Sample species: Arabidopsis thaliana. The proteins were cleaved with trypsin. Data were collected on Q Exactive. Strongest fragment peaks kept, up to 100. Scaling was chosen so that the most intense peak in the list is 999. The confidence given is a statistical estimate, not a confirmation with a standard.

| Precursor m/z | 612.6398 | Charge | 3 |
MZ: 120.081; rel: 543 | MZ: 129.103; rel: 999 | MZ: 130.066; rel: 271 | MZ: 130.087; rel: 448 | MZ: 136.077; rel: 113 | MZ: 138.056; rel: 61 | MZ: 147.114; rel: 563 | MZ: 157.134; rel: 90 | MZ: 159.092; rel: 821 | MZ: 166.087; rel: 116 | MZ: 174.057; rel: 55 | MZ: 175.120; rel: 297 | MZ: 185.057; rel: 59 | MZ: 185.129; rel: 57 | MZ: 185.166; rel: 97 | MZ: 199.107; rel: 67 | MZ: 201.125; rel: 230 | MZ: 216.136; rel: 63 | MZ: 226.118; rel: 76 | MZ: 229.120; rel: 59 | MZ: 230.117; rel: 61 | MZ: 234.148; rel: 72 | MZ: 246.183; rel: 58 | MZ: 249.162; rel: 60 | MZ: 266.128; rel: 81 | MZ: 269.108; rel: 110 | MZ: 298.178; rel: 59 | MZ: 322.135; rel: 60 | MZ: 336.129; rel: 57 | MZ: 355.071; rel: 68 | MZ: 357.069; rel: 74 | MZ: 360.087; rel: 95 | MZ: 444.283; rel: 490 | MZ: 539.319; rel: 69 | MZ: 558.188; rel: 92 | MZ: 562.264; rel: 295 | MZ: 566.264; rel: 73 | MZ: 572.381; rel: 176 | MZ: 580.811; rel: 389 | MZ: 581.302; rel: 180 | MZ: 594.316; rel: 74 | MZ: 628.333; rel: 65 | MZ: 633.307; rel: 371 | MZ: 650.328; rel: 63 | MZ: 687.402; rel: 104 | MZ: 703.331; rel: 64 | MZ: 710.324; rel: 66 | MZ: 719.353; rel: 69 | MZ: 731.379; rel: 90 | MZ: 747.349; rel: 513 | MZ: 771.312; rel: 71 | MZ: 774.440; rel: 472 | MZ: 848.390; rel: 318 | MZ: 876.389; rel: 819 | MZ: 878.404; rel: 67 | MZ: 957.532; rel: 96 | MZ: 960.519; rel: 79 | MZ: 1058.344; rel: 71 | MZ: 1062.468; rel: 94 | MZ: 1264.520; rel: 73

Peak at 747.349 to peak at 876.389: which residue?
Spacing 129.040 -> glutamate (E), residue mass 129.043.

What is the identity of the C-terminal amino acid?
K (lysine).

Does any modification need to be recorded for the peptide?
No, none.

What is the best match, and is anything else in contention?
RFEEANEWSDKPTVK
Estimated confidence: 99%

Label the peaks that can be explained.
120.081 is imm(F), 129.103 is y1-H2O, 130.087 is y1-NH3, 147.114 is y1, 159.092 is imm(W), 199.107 is int PT, 201.125 is int TV, 246.183 is y2, 298.178 is int PTV, 444.283 is y4, 562.264 is b4, 572.381 is y5, 633.307 is b5, 687.402 is y6, 719.353 is a6, 747.349 is b6, 774.440 is y7, 848.390 is a7, 876.389 is b7, 960.519 is y8, 1062.468 is b8, 1264.520 is b10